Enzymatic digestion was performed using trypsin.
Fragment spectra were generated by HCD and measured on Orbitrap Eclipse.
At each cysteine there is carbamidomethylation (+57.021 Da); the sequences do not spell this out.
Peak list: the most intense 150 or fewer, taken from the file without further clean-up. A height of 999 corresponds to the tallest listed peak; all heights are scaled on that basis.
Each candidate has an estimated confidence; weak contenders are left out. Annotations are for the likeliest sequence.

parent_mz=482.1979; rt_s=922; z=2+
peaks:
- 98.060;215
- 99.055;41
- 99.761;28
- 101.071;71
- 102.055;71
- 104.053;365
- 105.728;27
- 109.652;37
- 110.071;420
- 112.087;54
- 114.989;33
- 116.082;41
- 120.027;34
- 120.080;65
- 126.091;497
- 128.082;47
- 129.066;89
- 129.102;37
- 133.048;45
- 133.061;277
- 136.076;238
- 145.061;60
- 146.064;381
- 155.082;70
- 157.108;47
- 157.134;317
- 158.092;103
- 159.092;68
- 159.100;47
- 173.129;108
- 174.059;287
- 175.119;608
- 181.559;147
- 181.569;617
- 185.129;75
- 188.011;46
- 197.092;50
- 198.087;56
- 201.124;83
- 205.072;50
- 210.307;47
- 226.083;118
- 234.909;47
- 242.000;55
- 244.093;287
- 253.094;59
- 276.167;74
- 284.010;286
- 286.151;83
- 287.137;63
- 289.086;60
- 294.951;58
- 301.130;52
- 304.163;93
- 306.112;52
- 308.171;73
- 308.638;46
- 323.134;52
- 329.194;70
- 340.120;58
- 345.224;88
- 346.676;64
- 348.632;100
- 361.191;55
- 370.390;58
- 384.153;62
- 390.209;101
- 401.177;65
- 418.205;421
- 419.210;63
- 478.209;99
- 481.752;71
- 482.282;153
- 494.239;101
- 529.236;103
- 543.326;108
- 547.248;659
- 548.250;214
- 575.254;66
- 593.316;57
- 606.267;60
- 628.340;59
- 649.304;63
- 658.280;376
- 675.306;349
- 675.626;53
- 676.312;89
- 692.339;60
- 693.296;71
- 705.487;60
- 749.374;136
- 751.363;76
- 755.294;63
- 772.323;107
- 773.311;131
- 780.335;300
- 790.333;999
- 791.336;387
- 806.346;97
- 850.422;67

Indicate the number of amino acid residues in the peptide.
It has 7 residues.

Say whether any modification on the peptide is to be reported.
Affirmative: acetylation on the N-terminus.

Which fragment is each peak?
175.119: y1; 304.163: y2; 418.205: y3; 547.248: y4; 675.306: y5; 790.333: y6; 174.059: b1; 289.086: b2; 157.108: y1-H2O; 158.092: y1-NH3; 286.151: y2-H2O; 287.137: y2-NH3; 401.177: y3-NH3; 529.236: y4-H2O; 658.280: y5-NH3; 772.323: y6-H2O; 773.311: y6-NH3; 146.064: a1; 244.093: internal DQ; 101.071: immonium Q; 102.055: immonium E; 104.053: immonium M; 112.087: immonium R-NH3; 419.210: y3 iso1; 548.250: y4 iso1; 676.312: y5 iso1; 791.336: y6 iso1

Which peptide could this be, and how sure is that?
[Acetyl]-MDQENER
Posterior probability: 99%
Other contenders: none close